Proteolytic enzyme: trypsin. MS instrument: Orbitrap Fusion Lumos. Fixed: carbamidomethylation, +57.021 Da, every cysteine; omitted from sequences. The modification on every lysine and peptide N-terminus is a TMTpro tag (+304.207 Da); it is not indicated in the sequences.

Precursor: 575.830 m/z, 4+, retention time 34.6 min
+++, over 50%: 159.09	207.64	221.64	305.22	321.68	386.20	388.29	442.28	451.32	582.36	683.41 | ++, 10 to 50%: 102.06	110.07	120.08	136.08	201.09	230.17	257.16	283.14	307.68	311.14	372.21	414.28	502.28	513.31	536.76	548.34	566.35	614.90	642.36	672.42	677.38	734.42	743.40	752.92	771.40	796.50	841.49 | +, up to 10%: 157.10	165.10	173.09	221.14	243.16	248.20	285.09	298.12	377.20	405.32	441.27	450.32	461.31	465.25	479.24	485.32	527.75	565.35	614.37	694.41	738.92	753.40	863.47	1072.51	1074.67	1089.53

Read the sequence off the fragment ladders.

The precursor's neutral mass is 2299.291 Da, given m/z 575.830 and charge 4+.

y series from the C-terminal end, starting value H2O + H+ (19.018):
y1 451.32: +432.30 = K(+304.21)
y2 582.36: +131.04 = M
y3 683.41: +101.05 = T
y4 796.50: +113.09 = L/I
Last y ion to MH+: 1503.80 = an open gap

Reading from the N-terminal end, the b series starts at a proton (1.007):
b1 442.28: +441.27 = H with the terminal +304.21
b2 513.31: +71.03 = A
b3 642.36: +129.05 = E
b4 771.40: +129.04 = E
b6 1072.51: +301.11 = tentatively D + W, order unknown

From b 1072.51, y 796.50 and the neutral mass: 432.30 = K(+304.21)

Putting the steps together: HAEE[301.11 Da]KLTMK. This is not a full sequence. Leu and Ile weigh the same, so both are written L.

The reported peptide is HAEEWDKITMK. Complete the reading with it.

Gap 301.11 -> WD (301.106)
The peptide's calculated mass is 2299.282 Da.

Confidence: confident, 99%
Labelled peaks:
m/z 442.28: b1
m/z 221.64: b1^2
m/z 305.22: intact tag
m/z 451.32: y1
m/z 321.68: b3^2
m/z 683.41: y3
m/z 159.09: Imm-W
m/z 386.20: b4^2
m/z 582.36: y2
m/z 771.40: b4
m/z 536.76: b6^2
m/z 257.16: b2^2
m/z 642.36: b3
m/z 513.31: b2
m/z 548.34: internal DK
m/z 110.07: Imm-H
m/z 414.28: a1
m/z 614.90: y5^2
m/z 672.42: y6^2
m/z 102.06: Imm-E
m/z 502.28: b7^3
m/z 796.50: y4
m/z 734.42: internal WDK
m/z 752.92: b7^2
m/z 743.40: a4
m/z 201.09: internal AE
m/z 1072.51: b6
m/z 527.75: b6-H2O^2
m/z 377.20: b4-H2O^2
m/z 479.24: b5^2
m/z 485.32: a2
m/z 863.47: internal EWDK
m/z 173.09: internal AE-CO